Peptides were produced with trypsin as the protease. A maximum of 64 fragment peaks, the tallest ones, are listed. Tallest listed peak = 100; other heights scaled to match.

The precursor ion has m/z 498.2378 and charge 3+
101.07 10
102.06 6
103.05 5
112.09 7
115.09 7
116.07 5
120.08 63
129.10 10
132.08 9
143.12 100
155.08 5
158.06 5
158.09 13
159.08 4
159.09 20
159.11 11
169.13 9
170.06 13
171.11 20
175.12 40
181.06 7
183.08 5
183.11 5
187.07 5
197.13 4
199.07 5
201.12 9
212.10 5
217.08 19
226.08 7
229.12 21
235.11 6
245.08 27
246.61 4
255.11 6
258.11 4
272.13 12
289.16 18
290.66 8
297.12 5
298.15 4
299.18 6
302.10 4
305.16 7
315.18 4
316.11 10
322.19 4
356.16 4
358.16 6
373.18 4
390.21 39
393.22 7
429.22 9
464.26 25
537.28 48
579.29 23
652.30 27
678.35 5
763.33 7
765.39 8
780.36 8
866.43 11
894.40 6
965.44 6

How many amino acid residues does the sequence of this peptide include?
Length: 13 residues.

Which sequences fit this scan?
  GLIDEANQDFTNR - 99%

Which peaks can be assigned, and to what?
143.12 = a2; 120.08 = imm F; 537.28 = y4; 175.12 = y1; 390.21 = y3; 652.30 = y5; 245.08 = int(DE); 229.12 = int(ID); 171.11 = b2; 217.08 = int(DE-CO); 289.16 = y2; 158.09 = y1-NH3; 272.13 = y2-NH3; 101.07 = imm Q; 316.11 = int(DEA); 201.12 = int(ID-CO); 780.36 = y6; 763.33 = y6-NH3; 112.09 = imm R-NH3; 358.16 = int(IDE); 965.44 = y8; 894.40 = y7; 102.06 = imm E; 373.18 = y3-NH3

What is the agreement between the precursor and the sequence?
theoretical_mz=498.2391; error=-2.6 ppm.

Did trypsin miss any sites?
There are none.

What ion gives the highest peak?
What appears at m/z 143.12 is a2, namely the first 2 residues (GL), charge 1+, minus CO.

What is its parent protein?
Fibrinogen alpha chain (Fga, P06399), residues 73 to 85.